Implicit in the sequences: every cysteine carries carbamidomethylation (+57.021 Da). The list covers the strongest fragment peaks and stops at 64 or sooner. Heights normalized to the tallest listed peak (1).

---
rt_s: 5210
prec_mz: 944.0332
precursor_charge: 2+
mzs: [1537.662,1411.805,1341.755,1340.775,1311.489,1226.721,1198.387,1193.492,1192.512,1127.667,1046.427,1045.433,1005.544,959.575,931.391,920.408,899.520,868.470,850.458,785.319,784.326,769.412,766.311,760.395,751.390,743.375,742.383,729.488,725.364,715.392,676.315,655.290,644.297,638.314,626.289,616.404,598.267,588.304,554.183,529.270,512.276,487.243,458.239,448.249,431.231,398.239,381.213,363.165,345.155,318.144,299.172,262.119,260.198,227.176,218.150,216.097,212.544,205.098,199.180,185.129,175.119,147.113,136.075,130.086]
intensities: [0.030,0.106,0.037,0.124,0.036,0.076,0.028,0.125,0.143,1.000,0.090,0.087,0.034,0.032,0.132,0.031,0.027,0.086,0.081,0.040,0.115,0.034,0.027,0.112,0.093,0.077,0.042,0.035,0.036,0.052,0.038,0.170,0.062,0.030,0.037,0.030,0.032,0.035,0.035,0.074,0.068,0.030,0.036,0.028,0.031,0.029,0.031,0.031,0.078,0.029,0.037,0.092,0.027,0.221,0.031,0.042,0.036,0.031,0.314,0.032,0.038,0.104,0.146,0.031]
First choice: FGGTLANVPATELGSIVIK
Assignment confidence: high, 99%
Formula: C86H143N21O26; Theoretical neutral mass: 1886.0513 Da; Intensity explained: 46%; Bond coverage: 12 of 18; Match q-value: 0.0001; Observed mass: 1886.052 Da; Residues the ladder does not order: F1-G2, P9-A10, T11-E12, G14-V17
Fragment assignments: 147.11 (y1) | 260.20 (y2) | 616.40 (y6) | 729.49 (y7) | 959.58 (y9) | 1127.67 (y11) | 1226.72 (y12) | 1340.78 (y13) | 1411.81 (y14) | 205.10 (b2) | 262.12 (b3) | 363.17 (b4) | 760.40 (b8) | 130.09 (y1-17) | 345.16 (b4-18) | 458.24 (b5-18) | 529.27 (b6-18) | 644.30 (b7-17) | 742.38 (b8-18) | 743.38 (b8-17) | 185.13 (internal LA) | 216.10 (internal GGT) | 299.17 (internal LAN) | 398.24 (internal LANV)

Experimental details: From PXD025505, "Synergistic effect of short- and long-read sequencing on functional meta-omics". Conditions of this sample: organism: human gut metagenome; material: feces; clinical group: healthy; extract: protein fraction from sequential DNA/RNA/protein extraction, in-gel tryptic digest. The protease used was trypsin. The mass spectrometer was Q Exactive HF.